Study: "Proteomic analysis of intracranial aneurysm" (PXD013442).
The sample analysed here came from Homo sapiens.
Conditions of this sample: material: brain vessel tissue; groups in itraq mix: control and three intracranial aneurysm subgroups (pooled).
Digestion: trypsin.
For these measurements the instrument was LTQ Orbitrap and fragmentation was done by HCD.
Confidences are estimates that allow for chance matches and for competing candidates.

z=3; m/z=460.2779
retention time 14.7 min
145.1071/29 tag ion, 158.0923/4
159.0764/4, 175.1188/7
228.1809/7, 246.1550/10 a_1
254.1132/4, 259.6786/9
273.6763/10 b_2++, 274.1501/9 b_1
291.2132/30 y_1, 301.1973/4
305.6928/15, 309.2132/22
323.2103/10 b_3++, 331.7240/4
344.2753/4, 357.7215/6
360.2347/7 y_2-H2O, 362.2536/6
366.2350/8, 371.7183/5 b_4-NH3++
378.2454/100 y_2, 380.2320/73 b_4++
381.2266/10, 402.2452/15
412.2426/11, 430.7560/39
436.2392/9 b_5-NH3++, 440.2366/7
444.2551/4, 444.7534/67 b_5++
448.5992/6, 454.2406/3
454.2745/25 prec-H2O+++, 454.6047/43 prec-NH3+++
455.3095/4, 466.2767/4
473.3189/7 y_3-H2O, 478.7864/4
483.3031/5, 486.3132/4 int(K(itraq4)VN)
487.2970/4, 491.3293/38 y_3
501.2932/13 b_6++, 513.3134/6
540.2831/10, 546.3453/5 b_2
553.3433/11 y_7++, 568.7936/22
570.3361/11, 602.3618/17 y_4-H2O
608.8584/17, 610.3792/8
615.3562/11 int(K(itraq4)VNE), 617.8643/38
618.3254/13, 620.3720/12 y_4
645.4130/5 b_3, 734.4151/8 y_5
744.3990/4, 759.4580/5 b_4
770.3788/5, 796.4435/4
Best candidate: (itraq4)-EK(itraq4)VNELSK(itraq4)
Match probability: 0.99
Modifications: an iTRAQ 4-plex tag on the N-terminus, an iTRAQ 4-plex tag on K2 and an iTRAQ 4-plex tag on K8 | Formula: C52[13C]9H107N14[15N]3O18 | Intensity explained: 61% | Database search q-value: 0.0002 | Source protein: Alpha-S1-casein (CSN1S1, P02662) | Position in protein: 50-57 | Organism: Bos taurus | Observed mass: 1377.812 Da